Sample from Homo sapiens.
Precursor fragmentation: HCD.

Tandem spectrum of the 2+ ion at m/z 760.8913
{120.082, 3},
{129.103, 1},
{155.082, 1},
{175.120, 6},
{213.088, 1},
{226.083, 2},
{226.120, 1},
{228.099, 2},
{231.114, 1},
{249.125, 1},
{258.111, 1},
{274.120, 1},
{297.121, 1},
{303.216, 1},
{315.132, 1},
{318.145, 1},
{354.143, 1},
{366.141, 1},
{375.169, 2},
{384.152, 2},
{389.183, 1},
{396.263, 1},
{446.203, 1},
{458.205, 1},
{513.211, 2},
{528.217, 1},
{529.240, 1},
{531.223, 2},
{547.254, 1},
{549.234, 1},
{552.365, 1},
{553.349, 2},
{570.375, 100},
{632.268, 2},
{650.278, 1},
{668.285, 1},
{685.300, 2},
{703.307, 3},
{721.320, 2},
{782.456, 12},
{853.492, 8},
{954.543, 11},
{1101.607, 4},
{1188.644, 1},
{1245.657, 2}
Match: SSTGSFTAPDPGLKR - firm, 99%
Mods: none
Mass error: +3.3 ppm
Share of listed intensity explained: 82%
Bonds covered: 9 of 14
From protein: SURP and G-patch domain-containing protein 1 (SUGP1, Q8IWZ8)
Position in protein: 322-336
Ion assignments:
immonium F	120.082
internal PG	155.082
y1	175.120
internal PD	213.088
internal FT-H2O	231.114
internal FT	249.125
b3-H2O	258.111
y2	303.216
b4-H2O	315.132
internal PGLK	396.263
b6-H2O	549.234
y5-NH3	553.349
y5	570.375
b7-H2O	650.278
b8-H2O	721.320
y7	782.456
y8	853.492
y9	954.543
y10	1101.607
y11	1188.644
y12	1245.657